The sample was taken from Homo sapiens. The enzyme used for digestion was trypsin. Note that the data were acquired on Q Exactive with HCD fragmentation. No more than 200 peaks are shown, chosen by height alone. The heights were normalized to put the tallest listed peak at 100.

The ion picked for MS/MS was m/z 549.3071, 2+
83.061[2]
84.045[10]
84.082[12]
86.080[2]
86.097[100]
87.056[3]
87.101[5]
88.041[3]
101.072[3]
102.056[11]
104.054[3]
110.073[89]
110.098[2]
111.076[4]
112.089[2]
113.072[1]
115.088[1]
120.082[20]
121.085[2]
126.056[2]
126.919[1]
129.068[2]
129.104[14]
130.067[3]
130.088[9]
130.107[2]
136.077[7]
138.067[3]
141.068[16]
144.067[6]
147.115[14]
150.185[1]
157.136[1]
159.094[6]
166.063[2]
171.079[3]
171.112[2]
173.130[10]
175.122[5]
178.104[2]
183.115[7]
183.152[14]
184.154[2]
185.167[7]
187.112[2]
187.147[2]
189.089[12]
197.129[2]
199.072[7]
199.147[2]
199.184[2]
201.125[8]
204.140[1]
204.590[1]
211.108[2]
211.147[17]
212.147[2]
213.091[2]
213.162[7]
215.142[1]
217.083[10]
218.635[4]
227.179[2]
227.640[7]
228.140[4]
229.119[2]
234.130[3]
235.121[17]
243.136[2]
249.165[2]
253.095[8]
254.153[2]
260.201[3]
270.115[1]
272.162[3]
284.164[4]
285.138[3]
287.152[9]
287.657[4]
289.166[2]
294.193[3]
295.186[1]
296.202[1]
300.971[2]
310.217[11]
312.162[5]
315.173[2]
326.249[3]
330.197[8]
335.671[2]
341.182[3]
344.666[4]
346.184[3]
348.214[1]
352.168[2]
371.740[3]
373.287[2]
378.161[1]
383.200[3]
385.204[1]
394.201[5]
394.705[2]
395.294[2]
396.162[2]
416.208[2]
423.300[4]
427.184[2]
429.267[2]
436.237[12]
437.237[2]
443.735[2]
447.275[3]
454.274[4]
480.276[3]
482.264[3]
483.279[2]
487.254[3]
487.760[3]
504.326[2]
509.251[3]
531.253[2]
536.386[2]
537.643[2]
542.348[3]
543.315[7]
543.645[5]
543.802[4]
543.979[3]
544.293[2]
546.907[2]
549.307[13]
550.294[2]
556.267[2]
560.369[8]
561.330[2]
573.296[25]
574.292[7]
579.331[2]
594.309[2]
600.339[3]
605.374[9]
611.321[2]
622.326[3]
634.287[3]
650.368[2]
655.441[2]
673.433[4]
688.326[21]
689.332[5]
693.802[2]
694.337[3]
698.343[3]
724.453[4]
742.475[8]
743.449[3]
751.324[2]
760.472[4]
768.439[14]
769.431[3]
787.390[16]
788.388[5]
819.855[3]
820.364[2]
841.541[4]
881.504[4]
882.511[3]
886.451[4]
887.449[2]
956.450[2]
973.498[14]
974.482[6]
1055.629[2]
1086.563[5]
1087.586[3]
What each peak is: {"147.115": "y1 +K", "260.201": "y2 +I", "373.287": "y3 +L", "504.326": "y4 +M", "605.374": "y5 +T", "768.439": "y6 +Y", "217.083": "b2 +DT", "129.104": "y1-H2O", "130.088": "y1-NH3", "483.279": "y8-NH3++", "199.072": "b2-H2O", "312.162": "b3-H2O", "88.041": "a1", "189.089": "a2", "549.307": "prec++", "346.184": "internal TML", "396.162": "internal YTM", "509.251": "internal LYTM", "84.082": "imm K-NH3", "86.097": "imm L/I", "104.054": "imm M", "136.077": "imm Y", "87.101": "imm L/I iso1", "130.107": "y1-H2O iso1"}
Top hit: DTLYTMLIK (very high, 99%)
Modified residues: none
Calculated monoisotopic mass: 1096.5838 Da
Error: +14.4 ppm
Bond coverage: 7 of 8
From protein: Tumor necrosis factor receptor superfamily member 10B (TNFRSF10B, O14763)
Neutral mass: 1096.600 Da
Order not shown by the fragments: D1-T2